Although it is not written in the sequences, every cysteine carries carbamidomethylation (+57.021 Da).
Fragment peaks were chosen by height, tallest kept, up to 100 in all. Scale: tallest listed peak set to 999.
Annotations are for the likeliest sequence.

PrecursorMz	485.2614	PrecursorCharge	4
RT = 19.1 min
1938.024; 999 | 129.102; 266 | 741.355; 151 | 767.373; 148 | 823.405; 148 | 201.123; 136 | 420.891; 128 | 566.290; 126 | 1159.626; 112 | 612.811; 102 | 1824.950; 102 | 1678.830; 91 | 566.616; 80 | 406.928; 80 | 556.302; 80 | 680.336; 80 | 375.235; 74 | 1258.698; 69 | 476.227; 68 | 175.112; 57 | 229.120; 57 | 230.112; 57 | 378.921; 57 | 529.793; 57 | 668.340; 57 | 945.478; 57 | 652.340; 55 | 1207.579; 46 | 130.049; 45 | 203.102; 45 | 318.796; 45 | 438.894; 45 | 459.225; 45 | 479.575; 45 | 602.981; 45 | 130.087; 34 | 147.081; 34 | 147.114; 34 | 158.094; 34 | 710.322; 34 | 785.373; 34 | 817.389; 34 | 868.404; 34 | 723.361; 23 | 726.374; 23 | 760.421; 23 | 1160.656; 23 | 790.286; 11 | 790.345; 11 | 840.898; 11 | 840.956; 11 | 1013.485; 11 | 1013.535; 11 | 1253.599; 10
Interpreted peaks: 147.114 (y1 +K); 760.421 (y6); 529.793 (y9^2 +IGQ); 1159.626 (y10 +T); 1258.698 (y11 +V); 566.290 (y15^3); 1824.950 (y16 +K); 680.336 (b6); 129.102 (y1-H2O); 130.087 (y1-NH3); 1678.830 (y15-H2O); 652.340 (a6); 1938.024 (p)
Peptide: IKEGDHVTIGQCRPLSK
Estimated probability: 99%
PTMs: only the fixed ones
Elemental formula: C82H140N26O26S
Calculated monoisotopic mass: 1937.0153 Da
Measured neutral mass: 1937.016 Da
Order not fixed by the main ion series: E3-H6, I9-Q11, C12-S16

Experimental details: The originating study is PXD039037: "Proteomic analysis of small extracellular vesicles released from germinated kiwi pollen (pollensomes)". Sample origin: Actinidia chinensis. Sample details: material: extracellular vesicles from pollen; treatment: germinated pollen; medium: germination medium (10% sucrose, boric acid, calcium nitrate). Digestion protease: trypsin. MS instrument: TripleTOF 6600.